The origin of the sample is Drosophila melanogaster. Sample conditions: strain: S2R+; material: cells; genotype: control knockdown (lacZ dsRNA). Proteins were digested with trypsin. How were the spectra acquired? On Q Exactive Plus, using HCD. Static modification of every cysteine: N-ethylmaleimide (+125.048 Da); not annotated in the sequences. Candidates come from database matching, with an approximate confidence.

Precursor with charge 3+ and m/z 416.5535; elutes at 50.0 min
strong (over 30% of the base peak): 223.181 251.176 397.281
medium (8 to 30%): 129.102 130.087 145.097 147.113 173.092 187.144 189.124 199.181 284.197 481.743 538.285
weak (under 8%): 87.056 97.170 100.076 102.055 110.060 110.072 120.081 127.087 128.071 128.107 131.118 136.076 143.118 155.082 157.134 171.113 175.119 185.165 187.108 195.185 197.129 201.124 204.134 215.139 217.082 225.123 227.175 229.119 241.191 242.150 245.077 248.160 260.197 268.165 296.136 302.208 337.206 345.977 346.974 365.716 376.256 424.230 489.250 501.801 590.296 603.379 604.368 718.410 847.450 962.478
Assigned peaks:
ion	m/z
imm(N)	87.056
imm(E)	102.055
y1-H2O+	129.102
y1-NH3+	130.087
a2+	145.097
y1+	147.113
b2-H2O+	155.082
b2+	173.092
y2+	248.160
b3-H2O+	268.165
y3+	376.256
y7++	424.230
y8++	481.743
y9++	538.285
y5+	603.379
y6+	718.410
y7+	847.450
y8+	962.478
Candidate: ATLDEDNLKTK (firm)
Monoisotopic mass: 1246.6405 Da
Mass error: -1.5 ppm
Cleavages seen: 8 of 10
From protein: Heat shock 70 kDa protein cognate 4 (Hsc70-4, P11147)
Protein positions: 551-561
Organism: Drosophila melanogaster
Precursor neutral mass: 1246.639 Da
Residues whose order the peaks leave open: A1-T2, N7-L8